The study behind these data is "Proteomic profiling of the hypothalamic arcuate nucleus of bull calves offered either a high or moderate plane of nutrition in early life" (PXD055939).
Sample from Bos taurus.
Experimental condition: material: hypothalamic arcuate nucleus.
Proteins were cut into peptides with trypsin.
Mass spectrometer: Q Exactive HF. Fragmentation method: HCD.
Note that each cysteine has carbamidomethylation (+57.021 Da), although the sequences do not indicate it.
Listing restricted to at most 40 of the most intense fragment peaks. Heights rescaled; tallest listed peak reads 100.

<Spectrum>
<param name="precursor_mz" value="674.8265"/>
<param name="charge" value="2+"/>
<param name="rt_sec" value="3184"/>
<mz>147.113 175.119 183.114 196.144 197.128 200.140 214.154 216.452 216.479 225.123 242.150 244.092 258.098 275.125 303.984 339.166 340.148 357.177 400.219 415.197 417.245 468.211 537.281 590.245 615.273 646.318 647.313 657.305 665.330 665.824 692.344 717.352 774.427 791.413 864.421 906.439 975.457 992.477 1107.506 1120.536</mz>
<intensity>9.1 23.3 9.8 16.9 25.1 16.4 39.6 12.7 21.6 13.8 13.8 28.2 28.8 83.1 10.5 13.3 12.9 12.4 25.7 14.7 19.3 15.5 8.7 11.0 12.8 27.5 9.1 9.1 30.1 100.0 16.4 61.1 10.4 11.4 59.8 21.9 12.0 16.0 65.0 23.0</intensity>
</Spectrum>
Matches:
- QIDQFANDIER [confident, 99%]
Elemental formula: C57H89N17O21; Calculated mass: 1347.6419 Da; Cleavages seen: 7 of 10; Protein's organism: Bos taurus
Fragment ions:
- 175.119: y1
- 417.245: y3
- 646.318: y5
- 717.352: y6
- 864.421: y7
- 992.477: y8
- 1107.506: y9
- 242.150: b2
- 357.177: b3
- 400.219: y3-NH3
- 975.457: y8-NH3
- 225.123: b2-NH3
- 339.166: b3-H2O
- 340.148: b3-NH3
- 468.211: b4-NH3
- 615.273: b5-NH3
- 214.154: a2
- 665.824: precursor-H2O^2
- 244.092: DQ internal
Likely also present: QVDVDVSEELSK (2+, m/z 674.33): y1 147.113, y6 692.344, y7 791.413, y8 906.439, y10 1120.536